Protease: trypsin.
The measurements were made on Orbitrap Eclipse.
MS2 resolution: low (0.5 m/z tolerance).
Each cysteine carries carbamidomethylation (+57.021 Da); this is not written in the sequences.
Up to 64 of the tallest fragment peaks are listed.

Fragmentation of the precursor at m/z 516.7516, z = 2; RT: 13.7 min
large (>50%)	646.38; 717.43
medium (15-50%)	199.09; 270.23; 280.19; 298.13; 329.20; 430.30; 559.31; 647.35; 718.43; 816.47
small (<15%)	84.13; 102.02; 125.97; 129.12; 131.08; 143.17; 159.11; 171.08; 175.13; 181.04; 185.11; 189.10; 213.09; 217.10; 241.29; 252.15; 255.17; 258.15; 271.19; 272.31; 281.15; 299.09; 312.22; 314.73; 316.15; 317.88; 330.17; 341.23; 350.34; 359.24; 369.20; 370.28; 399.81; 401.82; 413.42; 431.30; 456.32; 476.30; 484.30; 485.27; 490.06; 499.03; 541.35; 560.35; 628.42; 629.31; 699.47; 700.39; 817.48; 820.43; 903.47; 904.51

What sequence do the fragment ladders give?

Precursor m/z 516.7516, charge 2+, neutral mass 1031.489 Da.

Reading from the C-terminal end, the y series starts at water plus a proton (19.018):
y1 175.13: +156.11 = R
y2 272.31: +97.18 = P
y3 329.20: +56.89 = G
y4 430.30: +101.10 = T
y5 559.31: +129.01 = E
y6 646.38: +87.07 = S
y7 717.43: +71.05 = A
y8 816.47: +99.04 = V
y9 903.47: +87.00 = S
Between the last y ion and the whole peptide (MH+): 129.03 = E

b-ion series, N-terminus onward, starting at 1.007 (a proton):
b2 217.10: +216.09 = a gap that fits D + T, or E + S (order open)
b3 316.15: +99.05 = V

The spectrum matches ESVASETGPR, whose calculated mass is 1031.488 Da.

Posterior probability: 0.99
Identified fragments:
y6: 646.38
y7: 717.43
y7 isotope: 718.43
b3-H2O: 298.13
y4: 430.30
y6 isotope: 647.35
y5: 559.31
y8: 816.47
b2-H2O: 199.09
y3: 329.20
y5++: 280.19
b2: 217.10
a2: 189.10
y6-H2O: 628.42
y8 isotope: 817.48
b4-H2O: 369.20
y7-H2O: 699.47
y5 isotope: 560.35
a1: 102.02
y2: 272.31
y1: 175.13
y4 isotope: 431.30
y9: 903.47
y2-NH3: 255.17
y3-NH3: 312.22
b3: 316.15
b5-H2O: 456.32
y5-H2O: 541.35
y9 isotope: 904.51